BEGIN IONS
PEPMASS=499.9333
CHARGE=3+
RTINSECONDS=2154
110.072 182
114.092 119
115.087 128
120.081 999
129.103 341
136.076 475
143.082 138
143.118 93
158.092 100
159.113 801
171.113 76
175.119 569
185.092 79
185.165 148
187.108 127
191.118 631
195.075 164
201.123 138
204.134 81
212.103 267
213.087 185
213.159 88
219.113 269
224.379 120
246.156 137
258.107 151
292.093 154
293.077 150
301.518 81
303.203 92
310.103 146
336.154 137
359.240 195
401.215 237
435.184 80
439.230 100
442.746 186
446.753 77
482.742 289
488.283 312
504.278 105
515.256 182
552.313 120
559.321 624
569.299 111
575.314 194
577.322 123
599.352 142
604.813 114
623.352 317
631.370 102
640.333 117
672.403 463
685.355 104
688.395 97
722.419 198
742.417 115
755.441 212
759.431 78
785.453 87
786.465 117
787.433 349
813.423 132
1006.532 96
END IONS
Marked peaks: immonium H 110.07; immonium F 120.08; y1-NH3 158.09; a2 159.11; y1 175.12; b2 187.11; y3 401.22; y8++ 446.75; y5 599.35; y7 755.44
Proposed peptide: SVSAFGGHGVVVPER (very strong)
Modified residues: none
Elemental formula: C66H104N20O20
Intensity explained: 26%
Backbone bonds with an ion: 6 of 14
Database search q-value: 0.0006
Taxon: Streptomyces peucetius
Order not shown by the fragments: S1-V2, S3-G7, G9-V10, P13-E14

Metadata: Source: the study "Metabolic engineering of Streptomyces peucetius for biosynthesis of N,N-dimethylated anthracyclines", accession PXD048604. The sample was obtained from Streptomyces peucetius subsp. caesius. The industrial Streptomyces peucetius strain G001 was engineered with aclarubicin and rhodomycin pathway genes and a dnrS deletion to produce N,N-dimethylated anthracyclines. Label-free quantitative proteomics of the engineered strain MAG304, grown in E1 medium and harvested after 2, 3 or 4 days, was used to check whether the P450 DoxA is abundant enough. Digested with trypsin. The instrument was Q Exactive HF, and the fragmentation method was HCD.